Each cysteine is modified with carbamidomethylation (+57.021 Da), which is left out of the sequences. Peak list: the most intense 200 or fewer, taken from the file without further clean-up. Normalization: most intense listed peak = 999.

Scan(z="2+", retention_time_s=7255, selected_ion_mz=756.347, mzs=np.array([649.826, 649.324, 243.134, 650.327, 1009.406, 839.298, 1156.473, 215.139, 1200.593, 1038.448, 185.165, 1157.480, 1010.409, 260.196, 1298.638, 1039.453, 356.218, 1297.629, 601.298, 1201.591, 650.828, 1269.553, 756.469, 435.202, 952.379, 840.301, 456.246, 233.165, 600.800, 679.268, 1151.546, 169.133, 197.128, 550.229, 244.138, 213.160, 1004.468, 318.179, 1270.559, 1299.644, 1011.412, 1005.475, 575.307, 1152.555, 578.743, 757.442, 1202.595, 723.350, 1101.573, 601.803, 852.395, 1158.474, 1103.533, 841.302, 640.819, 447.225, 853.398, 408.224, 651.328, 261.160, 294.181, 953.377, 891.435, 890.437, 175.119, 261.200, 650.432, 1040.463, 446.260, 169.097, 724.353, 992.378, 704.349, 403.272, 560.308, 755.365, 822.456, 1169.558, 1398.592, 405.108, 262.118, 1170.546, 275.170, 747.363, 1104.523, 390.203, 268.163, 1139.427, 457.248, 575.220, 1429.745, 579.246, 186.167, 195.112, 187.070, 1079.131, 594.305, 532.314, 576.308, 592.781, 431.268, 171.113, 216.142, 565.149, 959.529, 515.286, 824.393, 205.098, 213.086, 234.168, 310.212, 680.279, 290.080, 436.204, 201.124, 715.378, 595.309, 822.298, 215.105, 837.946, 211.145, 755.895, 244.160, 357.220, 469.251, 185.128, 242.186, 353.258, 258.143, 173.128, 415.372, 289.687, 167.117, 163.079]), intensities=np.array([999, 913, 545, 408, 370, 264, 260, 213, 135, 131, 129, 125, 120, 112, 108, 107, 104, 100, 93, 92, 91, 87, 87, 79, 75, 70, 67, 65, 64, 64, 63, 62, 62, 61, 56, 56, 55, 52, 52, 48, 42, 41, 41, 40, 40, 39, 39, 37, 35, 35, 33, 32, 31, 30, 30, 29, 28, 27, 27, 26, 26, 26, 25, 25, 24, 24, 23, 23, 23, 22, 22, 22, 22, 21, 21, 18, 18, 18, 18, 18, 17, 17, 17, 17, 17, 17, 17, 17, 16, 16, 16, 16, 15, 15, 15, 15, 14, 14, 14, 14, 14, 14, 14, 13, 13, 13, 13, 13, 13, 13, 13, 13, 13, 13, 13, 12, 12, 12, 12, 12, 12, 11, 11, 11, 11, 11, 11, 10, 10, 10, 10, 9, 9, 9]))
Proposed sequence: LEIFGICEDCQK
Probability correct: 0.99
Also possible: n/a
Chemical formula: C64H102N16O22S2 | Calculated monoisotopic mass: 1510.6796 Da | Bonds covered: 10 of 11 | Protein: Ferric uptake regulation protein (furR2, O67412) | Location: 139-150
Ion assignments: 275.170 y(2), 435.202 y(3), 550.229 y(4), 679.268 y(5), 839.298 y(6), 952.379 y(7), 1009.406 y(8), 1156.473 y(9), 578.743 y(9)^2+, 1269.553 y(10), 1398.592 y(11), 243.134 b(2), 356.218 b(3), 560.308 b(5), 258.143 y(2)-NH3, 992.378 y(8)-NH3, 215.139 a(2), 532.314 a(5), 318.179 int IFG, 390.203 int EIF, 405.108 int CED, 447.225 int EIFG, 216.142 a(2) M+1, 244.138 b(2) M+1, 357.220 b(3) M+1, 436.204 y(3) M+1, 579.246 y(9)^2+ M+1, 840.301 y(6) M+1, 841.302 y(6) M+2, 953.377 y(7) M+1, 1010.409 y(8) M+1, 1011.412 y(8) M+2, 1157.480 y(9) M+1, 1158.474 y(9) M+2, 1270.559 y(10) M+1
Likely interfering peptide: VLPPVNWEEGELK (2+), giving 213.160 b(2), 260.196 y(2), 310.212 b(3), 446.260 y(4), 704.349 y(6), 1004.468 y(8), 1103.533 y(9), 1200.593 y(10)

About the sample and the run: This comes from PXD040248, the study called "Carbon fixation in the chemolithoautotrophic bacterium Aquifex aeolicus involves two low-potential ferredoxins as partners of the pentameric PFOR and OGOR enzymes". Sample source (organism): Aquifex aeolicus. Cells lysed, total soluble and membrane proteins solubilised in 5% SDS, trypsin digested on S-Trap micro columns; nano-LC C18 (EASY-spray) on Q Exactive Plus, top-10 data-dependent acquisition, Proteome Discoverer/Sequest search. Sample conditions: strain: VF5; material: cells; medium: SME mineral medium with thiosulfate under H2/CO2; time: late exponential phase; extract: total protein extract (5% SDS), S-Trap digestion. The digesting enzyme was trypsin. How were the ions fragmented? By HCD.